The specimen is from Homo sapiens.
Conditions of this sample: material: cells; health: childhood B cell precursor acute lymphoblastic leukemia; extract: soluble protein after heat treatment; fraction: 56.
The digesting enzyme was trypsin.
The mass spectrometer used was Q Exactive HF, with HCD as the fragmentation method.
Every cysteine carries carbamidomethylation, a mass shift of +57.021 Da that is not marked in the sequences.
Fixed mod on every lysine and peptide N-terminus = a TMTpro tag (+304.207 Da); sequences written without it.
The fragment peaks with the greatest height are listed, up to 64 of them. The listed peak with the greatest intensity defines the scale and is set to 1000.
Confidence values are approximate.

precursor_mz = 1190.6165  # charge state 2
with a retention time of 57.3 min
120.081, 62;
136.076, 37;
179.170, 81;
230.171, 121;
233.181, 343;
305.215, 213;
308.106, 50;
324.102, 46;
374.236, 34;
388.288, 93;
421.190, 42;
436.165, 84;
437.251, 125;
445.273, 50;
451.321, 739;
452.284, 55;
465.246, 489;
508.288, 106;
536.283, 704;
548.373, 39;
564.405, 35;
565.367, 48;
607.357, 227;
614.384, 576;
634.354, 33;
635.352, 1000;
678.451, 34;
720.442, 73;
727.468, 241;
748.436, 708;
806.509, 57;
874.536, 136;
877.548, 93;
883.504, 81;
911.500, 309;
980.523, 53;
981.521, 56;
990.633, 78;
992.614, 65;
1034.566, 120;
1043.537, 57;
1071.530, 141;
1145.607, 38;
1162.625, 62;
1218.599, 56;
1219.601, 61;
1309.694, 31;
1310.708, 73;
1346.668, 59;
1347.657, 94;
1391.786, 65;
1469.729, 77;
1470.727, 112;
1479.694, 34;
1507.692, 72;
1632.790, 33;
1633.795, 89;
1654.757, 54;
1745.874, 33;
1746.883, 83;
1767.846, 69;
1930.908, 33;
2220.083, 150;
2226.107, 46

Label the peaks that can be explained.
451.321 y1 | 614.384 y2 | 727.468 y3 | 874.536 y4 | 1034.566 y5 | 1162.625 y6 | 1309.694 y7 | 1469.729 y8 | 1632.790 y9 | 1745.874 y10 | 465.246 b1 | 536.283 b2 | 635.352 b3 | 748.436 b4 | 911.500 b5 | 1071.530 b6 | 1218.599 b7 | 1346.668 b8 | 1145.607 y6-17 | 437.251 a1 | 508.288 a2 | 607.357 a3 | 720.442 a4 | 883.504 a5 | 1043.537 a6 | 308.106 internal CF | 324.102 internal YC | 421.190 internal CFL | 436.165 internal CFQ | 120.081 immonium F | 136.076 immonium Y | 305.215 whole tag | 1219.601 b7 13C | 1470.727 y8 13C

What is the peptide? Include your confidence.
* CAVLYCFQCFLYK, 99%